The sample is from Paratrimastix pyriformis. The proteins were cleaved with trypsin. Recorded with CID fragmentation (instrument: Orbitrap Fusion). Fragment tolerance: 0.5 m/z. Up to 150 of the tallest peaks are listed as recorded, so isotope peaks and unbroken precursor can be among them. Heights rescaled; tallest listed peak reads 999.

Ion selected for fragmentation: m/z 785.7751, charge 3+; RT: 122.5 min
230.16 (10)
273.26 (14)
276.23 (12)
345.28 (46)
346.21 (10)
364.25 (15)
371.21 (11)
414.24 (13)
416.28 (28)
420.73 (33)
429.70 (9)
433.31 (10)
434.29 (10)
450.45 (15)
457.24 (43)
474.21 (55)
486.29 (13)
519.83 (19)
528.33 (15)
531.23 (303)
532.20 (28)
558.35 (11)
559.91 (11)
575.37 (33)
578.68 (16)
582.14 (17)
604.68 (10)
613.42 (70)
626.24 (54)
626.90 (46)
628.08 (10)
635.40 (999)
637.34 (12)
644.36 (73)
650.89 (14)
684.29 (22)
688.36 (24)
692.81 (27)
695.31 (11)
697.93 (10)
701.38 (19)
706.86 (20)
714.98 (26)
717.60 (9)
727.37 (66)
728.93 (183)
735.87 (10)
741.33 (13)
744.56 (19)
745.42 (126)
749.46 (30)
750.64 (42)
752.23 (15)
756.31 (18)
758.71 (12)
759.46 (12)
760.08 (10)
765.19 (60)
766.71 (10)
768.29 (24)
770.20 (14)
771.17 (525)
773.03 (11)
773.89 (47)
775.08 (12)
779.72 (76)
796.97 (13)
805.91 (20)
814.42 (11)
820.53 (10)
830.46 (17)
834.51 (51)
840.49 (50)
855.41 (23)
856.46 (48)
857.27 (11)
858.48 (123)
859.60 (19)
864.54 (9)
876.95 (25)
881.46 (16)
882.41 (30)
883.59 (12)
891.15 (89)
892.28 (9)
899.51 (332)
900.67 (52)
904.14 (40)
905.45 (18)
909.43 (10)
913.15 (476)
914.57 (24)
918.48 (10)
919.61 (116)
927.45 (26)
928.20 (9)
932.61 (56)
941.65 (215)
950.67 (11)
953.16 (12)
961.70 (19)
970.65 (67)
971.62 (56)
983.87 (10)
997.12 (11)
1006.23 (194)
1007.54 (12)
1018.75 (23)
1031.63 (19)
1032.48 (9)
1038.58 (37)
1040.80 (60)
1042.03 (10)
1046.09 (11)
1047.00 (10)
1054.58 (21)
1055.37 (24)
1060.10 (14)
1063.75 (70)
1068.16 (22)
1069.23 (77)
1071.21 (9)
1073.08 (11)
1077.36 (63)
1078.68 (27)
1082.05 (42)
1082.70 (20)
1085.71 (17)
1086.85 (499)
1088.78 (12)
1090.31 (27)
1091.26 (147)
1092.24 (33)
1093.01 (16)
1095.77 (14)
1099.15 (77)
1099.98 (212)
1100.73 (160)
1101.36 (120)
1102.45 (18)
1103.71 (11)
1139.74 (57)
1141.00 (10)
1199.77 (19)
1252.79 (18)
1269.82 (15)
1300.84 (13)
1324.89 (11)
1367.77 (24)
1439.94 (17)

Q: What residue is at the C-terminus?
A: Residue: arginine (R).

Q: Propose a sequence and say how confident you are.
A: (tmt)-DADLTIIDLTRPNLTPTTR
Reliability: 99%
Close rivals: -

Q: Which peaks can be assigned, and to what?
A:
474.21  y4
575.37  y5
688.36  y6
899.51  y8
635.40  y11^2
692.81  y12^2
749.46  y13^2
856.46  y15^2
913.15  y16^2
970.65  y17^2
1006.23  y18^2
345.28  b1
416.28  b2
531.23  b3
644.36  b4
745.42  b5
858.48  b6
728.93  b11^2
834.51  b13^2
891.15  b14^2
941.65  b15^2
1040.80  b17^2
1091.26  b18^2
457.24  y4-17
1038.58  y9-17
1367.77  y12-17
727.37  b5-18
840.49  b6-18
532.20  b3 13C
859.60  b6 13C
900.67  y8 13C

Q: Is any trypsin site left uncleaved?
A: No missed cleavages.

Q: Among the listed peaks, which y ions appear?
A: y4, y5, y6, y8, y11, y12, y13, y15, y16, y17 and y18.